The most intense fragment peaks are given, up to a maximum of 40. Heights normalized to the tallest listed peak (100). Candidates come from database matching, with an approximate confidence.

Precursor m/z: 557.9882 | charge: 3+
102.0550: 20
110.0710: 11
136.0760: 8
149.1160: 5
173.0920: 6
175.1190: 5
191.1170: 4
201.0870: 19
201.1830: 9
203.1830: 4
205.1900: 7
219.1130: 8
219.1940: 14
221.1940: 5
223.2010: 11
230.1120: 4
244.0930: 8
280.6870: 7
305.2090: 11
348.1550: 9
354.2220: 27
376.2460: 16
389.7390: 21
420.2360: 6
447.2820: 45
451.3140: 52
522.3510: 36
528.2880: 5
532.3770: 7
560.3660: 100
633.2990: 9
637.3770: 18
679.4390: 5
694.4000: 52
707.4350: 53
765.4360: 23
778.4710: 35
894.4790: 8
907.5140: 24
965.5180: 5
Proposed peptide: (itraq8)-AAIFAEAGDAK(itraq8)
Posterior probability: 99%
Modifications: an iTRAQ 8-plex tag on the N-terminus and an iTRAQ 8-plex tag on K11
Calculated mass: 1670.9453 Da
Matched intensity: 78%
Bonds covered: 10 of 10
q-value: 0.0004
Protein match: glutamate synthase (ferredoxin) (GltX, B7GAZ5)
Residues: 742-752
Protein's organism: Phaeodactylum tricornutum
Residues whose order the peaks leave open: none
Matched peaks: 451.3140: y1 | 522.3510: y2 | 637.3770: y3 | 694.4000: y4 | 765.4360: y5 | 894.4790: y6 | 965.5180: y7 | 376.2460: b1 | 447.2820: b2 | 560.3660: b3 | 707.4350: b4 | 778.4710: b5 | 907.5140: b6 | 532.3770: a3 | 679.4390: a4 | 173.0920: int AE-CO | 191.1170: int FA-CO | 201.0870: int AE | 219.1130: int FA | 244.0930: int AGD | 348.1550: int FAE | 102.0550: E immonium | 305.2090: intact tag

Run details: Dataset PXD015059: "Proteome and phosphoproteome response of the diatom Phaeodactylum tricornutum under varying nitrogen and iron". The biological source of the sample is Phaeodactylum tricornutum. Recorded for this sample: material: cells. The enzyme used for digestion was trypsin. Spectra were acquired on LTQ Orbitrap Velos.